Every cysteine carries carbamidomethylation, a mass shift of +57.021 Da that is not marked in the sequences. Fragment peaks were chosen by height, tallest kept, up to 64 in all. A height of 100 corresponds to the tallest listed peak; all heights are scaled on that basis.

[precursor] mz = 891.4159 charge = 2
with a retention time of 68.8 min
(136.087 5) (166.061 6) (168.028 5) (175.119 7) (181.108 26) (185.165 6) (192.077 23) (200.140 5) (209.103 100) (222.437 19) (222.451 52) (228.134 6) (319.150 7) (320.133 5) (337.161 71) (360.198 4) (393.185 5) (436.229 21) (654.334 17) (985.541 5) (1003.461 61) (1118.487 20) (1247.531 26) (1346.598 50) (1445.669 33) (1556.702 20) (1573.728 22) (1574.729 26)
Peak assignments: 175.119 -> y1; 360.198 -> y3; 654.334 -> y5; 1003.461 -> y8; 1118.487 -> y9; 1247.531 -> y10; 1346.598 -> y11; 1445.669 -> y12; 1573.728 -> y13; 209.103 -> b2; 337.161 -> b3; 436.229 -> b4; 1556.702 -> y13-NH3; 319.150 -> b3-H2O; 320.133 -> b3-NH3; 181.108 -> a2; 200.140 -> internal QV-CO; 228.134 -> internal QV; 1574.729 -> y13 iso1
Rank 1: AHQVVEDGYEFFANR - confident, 99%
Modified residues: none; Molecular formula: C80H112N22O25; Calculated mass: 1780.8169 Da; Share of listed intensity explained: 81%; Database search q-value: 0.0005; Precursor neutral mass: 1780.817 Da; Residues whose order the peaks leave open: A1-H2, G8-E10, A13-N14

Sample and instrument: Sample: Cajanus cajan. Leaf proteomes of pod borer susceptible Cajanus cajan and resistant wild relative Cajanus platycarpus are compared after Helicoverpa armigera herbivory. The design likely includes control and herbivore-fed leaves at time points such as 96 h. Sample details: material: leaf. Digested with trypsin. Measured on Q Exactive HF.